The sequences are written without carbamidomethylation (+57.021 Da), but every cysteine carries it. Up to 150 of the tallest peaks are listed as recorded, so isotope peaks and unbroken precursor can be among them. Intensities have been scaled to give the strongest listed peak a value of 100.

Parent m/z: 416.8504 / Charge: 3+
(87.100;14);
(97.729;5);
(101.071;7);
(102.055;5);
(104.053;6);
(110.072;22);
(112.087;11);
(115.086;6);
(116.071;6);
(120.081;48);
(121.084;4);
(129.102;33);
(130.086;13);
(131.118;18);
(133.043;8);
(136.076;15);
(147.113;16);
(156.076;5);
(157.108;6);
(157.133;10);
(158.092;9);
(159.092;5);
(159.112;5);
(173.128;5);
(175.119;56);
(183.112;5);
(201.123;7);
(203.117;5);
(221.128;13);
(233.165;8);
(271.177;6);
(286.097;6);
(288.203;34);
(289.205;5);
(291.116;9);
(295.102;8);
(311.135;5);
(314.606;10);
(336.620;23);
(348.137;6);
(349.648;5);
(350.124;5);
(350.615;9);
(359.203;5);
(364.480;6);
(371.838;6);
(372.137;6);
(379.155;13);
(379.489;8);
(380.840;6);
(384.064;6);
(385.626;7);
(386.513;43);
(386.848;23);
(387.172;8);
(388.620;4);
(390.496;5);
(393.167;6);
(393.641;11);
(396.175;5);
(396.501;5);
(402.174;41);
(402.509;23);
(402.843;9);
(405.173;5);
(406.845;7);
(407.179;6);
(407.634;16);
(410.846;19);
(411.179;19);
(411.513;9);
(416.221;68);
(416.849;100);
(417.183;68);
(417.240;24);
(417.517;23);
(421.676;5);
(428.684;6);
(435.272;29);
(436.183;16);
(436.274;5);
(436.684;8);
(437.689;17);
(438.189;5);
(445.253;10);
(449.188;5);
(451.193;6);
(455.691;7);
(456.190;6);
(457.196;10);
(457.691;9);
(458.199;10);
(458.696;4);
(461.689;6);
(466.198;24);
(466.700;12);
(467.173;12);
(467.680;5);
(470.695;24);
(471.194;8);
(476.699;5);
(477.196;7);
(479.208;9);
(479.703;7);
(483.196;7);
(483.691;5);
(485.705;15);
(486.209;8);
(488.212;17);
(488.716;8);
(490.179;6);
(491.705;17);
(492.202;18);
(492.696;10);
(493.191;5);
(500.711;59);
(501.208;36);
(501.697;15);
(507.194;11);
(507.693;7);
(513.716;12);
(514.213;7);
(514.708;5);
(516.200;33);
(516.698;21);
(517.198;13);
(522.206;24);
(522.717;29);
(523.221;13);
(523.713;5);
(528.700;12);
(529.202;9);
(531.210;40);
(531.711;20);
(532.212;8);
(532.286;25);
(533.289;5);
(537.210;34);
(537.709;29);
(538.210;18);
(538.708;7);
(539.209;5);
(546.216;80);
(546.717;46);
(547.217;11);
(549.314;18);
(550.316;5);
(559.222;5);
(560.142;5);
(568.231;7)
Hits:
#1 ICTASENFLR plus a calcium ion in place of two protons (+37.947 Da), site not determined, 90%
Species: Mus musculus
Precursor neutral mass: 1247.529 Da
Interpreted peaks:
- precursor^3, 416.849
- precursor^3 iso1, 417.183
- y1, 175.119
- immonium F, 120.081
- y6^2, 402.174
- y2, 288.203
- y3, 435.272
- y4-NH3, 532.286
- precursor^3 iso2, 417.517
- precursor-NH3^3, 411.179
- precursor-H2O^3, 410.846
- y4, 549.314
- y8^2, 488.212
- y7^2, 437.689
- y9^3, 379.155
- immonium R-NH3, 112.087
- precursor-NH3^3 iso1, 411.513
- y1-NH3, 158.092
- y8-H2O^2, 479.208
- y8^2 iso1, 488.716
- y9^3 iso1, 379.489
- immonium C(cam), 133.043
- y9^2, 568.231
- y8-NH3^2, 479.703
- y2-NH3, 271.177
- y7-H2O^2, 428.684
- y1-H2O, 157.108
- y6-H2O^2, 393.167
- y7^2 iso1, 438.189
- y4 iso1, 550.316
- y2 iso1, 289.205
- y9-H2O^2, 559.222
- y5-H2O^2, 349.648
- y4-NH3 iso1, 533.289
- y3 iso1, 436.274
- immonium F iso1, 121.084

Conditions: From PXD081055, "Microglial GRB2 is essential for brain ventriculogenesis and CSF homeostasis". Species: Mus musculus. The study asks how loss of the adaptor protein GRB2 in microglia affects brain development and cerebrospinal fluid homeostasis. Whole brains from control (Grb2 fl/fl) mice and hydrocephalic mice with microglia-specific Grb2 deletion (Cx3cr1-Cre Grb2 fl/fl) were compared by label-free proteomics. The protease here was trypsin. How were the spectra acquired? On Q Exactive Plus, using HCD.